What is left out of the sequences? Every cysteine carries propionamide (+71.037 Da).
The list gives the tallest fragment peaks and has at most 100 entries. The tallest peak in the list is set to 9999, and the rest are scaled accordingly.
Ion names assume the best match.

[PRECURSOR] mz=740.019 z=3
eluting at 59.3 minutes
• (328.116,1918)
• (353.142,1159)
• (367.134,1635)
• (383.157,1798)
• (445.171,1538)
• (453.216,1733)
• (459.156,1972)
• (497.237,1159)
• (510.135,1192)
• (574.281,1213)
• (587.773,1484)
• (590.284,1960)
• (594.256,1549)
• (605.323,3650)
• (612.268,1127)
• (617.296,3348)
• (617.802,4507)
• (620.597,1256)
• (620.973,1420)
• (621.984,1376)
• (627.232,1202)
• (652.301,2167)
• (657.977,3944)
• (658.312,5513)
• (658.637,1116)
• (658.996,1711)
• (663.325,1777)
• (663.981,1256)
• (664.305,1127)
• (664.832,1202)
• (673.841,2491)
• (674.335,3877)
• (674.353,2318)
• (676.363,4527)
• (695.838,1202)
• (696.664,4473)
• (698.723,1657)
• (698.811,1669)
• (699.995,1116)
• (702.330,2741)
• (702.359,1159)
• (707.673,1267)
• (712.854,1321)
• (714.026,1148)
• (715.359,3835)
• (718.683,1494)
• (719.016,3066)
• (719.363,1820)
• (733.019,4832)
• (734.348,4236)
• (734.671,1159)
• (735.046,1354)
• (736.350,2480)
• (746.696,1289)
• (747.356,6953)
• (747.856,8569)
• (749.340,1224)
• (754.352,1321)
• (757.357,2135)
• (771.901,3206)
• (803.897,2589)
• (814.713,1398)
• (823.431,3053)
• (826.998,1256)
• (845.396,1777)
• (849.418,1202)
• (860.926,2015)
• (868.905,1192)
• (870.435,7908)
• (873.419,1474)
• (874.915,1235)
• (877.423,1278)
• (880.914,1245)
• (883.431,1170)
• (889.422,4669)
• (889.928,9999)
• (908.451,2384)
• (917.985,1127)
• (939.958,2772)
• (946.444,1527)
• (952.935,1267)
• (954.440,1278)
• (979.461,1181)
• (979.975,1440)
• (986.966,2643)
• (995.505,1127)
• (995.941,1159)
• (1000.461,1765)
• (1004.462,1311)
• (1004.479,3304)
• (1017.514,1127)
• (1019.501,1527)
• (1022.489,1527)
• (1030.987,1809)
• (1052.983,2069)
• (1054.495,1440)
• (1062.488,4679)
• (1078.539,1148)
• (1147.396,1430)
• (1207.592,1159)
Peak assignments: 605.323 is y(5), 676.363 is y(6) +A, 823.431 is y(7) +F, 1017.514 is y(9) +GH, 617.296 is y(11)^2 +SE, 673.841 is y(12)^2 +I, 747.356 is y(13)^2 +M(+15.99), 803.897 is y(14)^2 +L, 860.926 is y(15)^2 +N, 889.422 is y(16)^2 +G, 939.958 is y(17)^2 +T, 1004.479 is y(18)^2 +E, 1052.983 is y(19)^2 +D(-18.01), 702.330 is y(19)^3, 612.268 is b(6), 1022.489 is b(19)^2, 664.832 is y(12)-18^2, 715.359 is y(13)-64^2, 771.901 is y(14)-64^2, 880.914 is y(16)-17^2, 594.256 is b(6)-18, 1054.495 is b(10)-18, 718.683 is precursor-64^3, 734.348 is precursor-17^3, 328.116 is int. D(-18.01)ET, 617.802 is y(11)^2 13C, 719.016 is precursor-64^3 13C, 747.856 is y(13)^2 13C
Peptide call: LD(-18.01)ETGNLM(+15.99)ISEGHFASETIR
Estimated probability: 70%
Also possible: LDE(-18.01)TGNLM(+15.99)ISEGHFASETIR (15%)
Too few site-determining ions to place the modification firmly.

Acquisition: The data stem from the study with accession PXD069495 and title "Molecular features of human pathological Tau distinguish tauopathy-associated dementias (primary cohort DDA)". The sample was sourced from Homo sapiens. Conditions of this sample: material: cerebral cortex; clinical group: Alzheimer disease; extract: sarkosyl-insoluble fraction. enzyme=trypsin. Note that the instrument was timsTOF Pro.